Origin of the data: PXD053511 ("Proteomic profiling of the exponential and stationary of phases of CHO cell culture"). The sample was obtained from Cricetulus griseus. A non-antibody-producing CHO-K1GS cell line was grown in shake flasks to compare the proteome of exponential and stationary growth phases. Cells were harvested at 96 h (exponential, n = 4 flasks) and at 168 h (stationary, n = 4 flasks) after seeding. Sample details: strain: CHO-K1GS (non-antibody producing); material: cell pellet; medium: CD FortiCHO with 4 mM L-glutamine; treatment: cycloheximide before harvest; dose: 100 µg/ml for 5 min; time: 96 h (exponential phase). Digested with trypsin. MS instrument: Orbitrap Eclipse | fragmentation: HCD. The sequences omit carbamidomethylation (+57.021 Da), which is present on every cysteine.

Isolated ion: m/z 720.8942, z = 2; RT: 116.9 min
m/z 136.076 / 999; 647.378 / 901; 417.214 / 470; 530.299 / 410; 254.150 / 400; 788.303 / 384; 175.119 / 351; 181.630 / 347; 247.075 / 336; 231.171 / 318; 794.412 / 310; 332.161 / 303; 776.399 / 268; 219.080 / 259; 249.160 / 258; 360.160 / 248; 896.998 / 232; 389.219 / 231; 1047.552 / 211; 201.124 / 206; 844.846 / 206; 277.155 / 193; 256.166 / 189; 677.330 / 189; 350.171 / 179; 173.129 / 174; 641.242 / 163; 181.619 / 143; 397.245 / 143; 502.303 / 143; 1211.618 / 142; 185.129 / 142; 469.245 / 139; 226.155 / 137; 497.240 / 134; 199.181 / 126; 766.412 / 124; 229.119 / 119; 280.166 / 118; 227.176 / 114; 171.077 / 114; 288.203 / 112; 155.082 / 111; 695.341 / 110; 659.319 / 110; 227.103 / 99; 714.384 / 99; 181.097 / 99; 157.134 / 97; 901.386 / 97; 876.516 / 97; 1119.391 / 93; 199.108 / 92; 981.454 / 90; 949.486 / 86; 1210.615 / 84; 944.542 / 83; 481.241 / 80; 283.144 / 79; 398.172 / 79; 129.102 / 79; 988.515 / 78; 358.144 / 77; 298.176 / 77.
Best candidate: VSYFPTVPGVYIV (confidence 99%)
Modifications: none
Chemical formula: C72H105N13O18
Precursor error: +2.6 ppm
Share of listed intensity explained: 47%
Backbone bonds with an ion: 6 of 12
Specificity: one end was not made by the enzyme
Fragment assignments: 136.076 Y immonium, 231.171 y2, 254.150 internal VPG, 280.166 internal PTV-H2O, 298.176 internal PTV, 332.161 b3-H2O, 350.171 b3, 398.172 internal SYF, 417.214 internal PGVY, 469.245 a4, 497.240 b4, 530.299 internal PGVYI, 647.378 y6, 677.330 b6-H2O, 695.341 b6, 766.412 a7, 776.399 b7-H2O, 794.412 b7, 944.542 y9, 1047.552 b10, 1210.615 b11